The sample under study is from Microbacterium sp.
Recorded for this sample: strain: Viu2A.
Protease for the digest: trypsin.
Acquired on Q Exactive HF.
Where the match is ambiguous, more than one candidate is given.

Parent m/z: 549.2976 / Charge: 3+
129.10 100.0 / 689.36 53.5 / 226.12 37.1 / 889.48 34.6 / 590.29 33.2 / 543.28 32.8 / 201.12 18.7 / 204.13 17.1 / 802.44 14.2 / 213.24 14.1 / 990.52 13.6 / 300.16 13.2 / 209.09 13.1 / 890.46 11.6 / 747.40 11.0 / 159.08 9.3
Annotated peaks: 204.13 y2, 590.29 y5, 689.36 y6, 802.44 y7, 889.48 y8, 990.52 y9, 543.28 b5, 129.10 y1-H2O, 226.12 b2-H2O, 201.12 internal SL, 300.16 internal ADI
Peptide call: DKADILTSLVDRDGK - confident
Mods: none; Mass error: +1.6 ppm; Explained intensity: 86%; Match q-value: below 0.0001; Precursor neutral mass: 1644.871 Da; Order taken from the database: D1-I5, D11-D13, G14-K15